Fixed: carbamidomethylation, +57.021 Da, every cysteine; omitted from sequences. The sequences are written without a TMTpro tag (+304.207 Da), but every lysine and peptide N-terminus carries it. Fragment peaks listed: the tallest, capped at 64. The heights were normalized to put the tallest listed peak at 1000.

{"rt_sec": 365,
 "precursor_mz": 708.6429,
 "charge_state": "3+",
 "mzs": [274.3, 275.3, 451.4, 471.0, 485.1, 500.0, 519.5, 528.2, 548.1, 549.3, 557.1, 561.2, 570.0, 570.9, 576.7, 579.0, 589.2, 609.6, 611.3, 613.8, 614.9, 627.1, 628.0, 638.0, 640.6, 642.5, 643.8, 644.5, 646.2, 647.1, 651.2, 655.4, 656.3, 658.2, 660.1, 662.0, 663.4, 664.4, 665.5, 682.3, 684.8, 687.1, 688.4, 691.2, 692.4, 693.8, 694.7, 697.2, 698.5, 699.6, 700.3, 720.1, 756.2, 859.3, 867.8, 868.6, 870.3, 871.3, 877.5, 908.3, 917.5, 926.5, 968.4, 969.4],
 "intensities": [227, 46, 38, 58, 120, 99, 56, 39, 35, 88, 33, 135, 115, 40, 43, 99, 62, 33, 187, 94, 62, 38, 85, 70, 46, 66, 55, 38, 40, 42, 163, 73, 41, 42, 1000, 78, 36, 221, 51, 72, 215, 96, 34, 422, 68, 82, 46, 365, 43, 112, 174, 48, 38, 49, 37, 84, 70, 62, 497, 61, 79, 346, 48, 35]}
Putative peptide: HTQCHSTPDS(ph)AEDVR (confidence 98%)
Molecular formula: C76[13C]7H132N25[15N]2O34PS; Error: +0.2 ppm; Intensity explained: 12%; Bond coverage: 4 of 14; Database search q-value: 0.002; Organism: Mus musculus
Fragment annotation:
- y2, 274.3
- b9²⁺, 684.8
- b7-H2O²⁺ or y10-H2O²⁺, 570.0
- y10²⁺ or b7²⁺, 579.0
- b12²⁺, 868.6
- y5, 589.2
- y6-H3PO4, 658.2
- y6, 756.2

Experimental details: In terms of species, the sample is from Mus musculus. Recorded for this sample: strain: Collaborative Cross strains (mixed in multiplex); material: kidney; treatment: fasted 6 hours; extract: Fe-NTA phosphopeptide enrichment; multiplexed samples: male and female mice of 58 Collaborative Cross strains plus pooled reference. Digestion: trypsin. Tandem mass spectra were obtained by CID. Expect fragment mass errors of up to 0.5 m/z.